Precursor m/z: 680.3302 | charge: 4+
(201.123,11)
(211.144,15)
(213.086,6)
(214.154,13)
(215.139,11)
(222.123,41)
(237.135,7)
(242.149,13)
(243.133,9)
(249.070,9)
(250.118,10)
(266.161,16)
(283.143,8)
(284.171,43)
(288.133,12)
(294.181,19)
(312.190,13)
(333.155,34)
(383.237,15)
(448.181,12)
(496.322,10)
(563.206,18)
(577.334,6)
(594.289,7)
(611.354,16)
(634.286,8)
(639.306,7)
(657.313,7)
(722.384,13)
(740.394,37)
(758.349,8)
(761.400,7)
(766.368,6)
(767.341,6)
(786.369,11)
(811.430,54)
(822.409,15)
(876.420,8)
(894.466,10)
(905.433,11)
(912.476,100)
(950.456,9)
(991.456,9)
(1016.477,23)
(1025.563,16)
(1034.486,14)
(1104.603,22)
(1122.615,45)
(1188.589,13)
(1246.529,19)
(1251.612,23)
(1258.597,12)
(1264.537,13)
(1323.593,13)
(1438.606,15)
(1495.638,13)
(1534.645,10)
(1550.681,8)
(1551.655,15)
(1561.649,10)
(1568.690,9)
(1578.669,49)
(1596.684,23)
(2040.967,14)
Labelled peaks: 211.144 [PL internal]; 213.086 [DP internal]; 214.154 [QL-CO internal]; 215.139 [LT internal]; 237.135 [VH internal]; 242.149 [QL internal]; 266.161 [y2-H2O]; 284.171 [y2]; 294.181 [TPL-H2O internal]; 312.190 [TPL internal]; 333.155 [b2]; 383.237 [y3]; 448.181 [b3]; 496.322 [y4]; 563.206 [b4]; 611.354 [y5]; 722.384 [y6-H2O]; 740.394 [y6]; 811.430 [y7]; 894.466 [y8-H2O]; 912.476 [y8]; 1025.563 [y9]; 1104.603 [y10-H2O]; 1122.615 [y10]; 1323.593 [b11]; 1438.606 [b12]; 1495.638 [b13]; 1568.690 [a14]; 1578.669 [b14-H2O]; 1596.684 [b14]
Proposed peptide: (+57.02)-FQDDPDGLHQLDGTPLTAEDIVHK (leaning, 75%)
Observed mass: 2717.292 Da

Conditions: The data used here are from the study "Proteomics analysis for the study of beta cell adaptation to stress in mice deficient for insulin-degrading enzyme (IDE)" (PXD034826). Sample: Mus musculus. Islets (~100 per mouse) lysed in RIPA, ethanol-precipitated, reduced/alkylated (TCEP/CAA), trypsin digested; nanoLC on 50 cm C18 column, 180 min gradient, Q Exactive Plus, top-10 data-dependent HCD, triplicate injections. Sample conditions: strain: NOD; material: pancreatic islets. The peptides come from proteins digested with trypsin. These are deconvoluted peaks, so an ion of higher charge, the precursor included, can appear at its 1+ m/z.